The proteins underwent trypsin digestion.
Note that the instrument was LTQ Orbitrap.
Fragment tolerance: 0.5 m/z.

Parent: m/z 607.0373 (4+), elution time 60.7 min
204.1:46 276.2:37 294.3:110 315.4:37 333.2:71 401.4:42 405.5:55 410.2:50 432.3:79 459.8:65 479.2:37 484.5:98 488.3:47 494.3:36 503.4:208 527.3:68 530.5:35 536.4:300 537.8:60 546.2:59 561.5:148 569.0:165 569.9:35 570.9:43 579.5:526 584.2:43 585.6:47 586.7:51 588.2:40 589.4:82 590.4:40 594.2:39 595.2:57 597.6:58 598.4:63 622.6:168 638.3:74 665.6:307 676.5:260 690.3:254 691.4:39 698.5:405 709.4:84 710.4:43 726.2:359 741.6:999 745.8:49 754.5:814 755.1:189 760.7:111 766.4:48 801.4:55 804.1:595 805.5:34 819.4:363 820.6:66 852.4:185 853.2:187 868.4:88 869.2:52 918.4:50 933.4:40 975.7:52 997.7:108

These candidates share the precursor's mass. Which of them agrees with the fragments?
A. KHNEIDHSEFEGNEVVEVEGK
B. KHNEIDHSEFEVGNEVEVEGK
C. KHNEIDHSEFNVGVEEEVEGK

C, i.e. KHNEIDHSEFNVGVEEEVEGK.

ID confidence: 99%
Peak identities:
y2: 204.1
y3: 333.2
y4: 432.3
b12^3: 484.5
b13^3: 503.4
y5: 561.5
b15^3: 579.5
y11^2: 595.2
b5 or b16^3: 622.6
b17^3: 665.6
b11^2: 676.5
y6: 690.3
y6 isotope: 691.4
b18^3: 698.5
b12^2: 726.2
b19^3: 741.6
b13^2: 754.5
b20^3 or y20-H2O^3: 760.7
b14^2: 804.1
y7: 819.4
y7 isotope: 820.6
b15^2: 868.4
y8: 918.4
y9: 975.7
b17^2: 997.7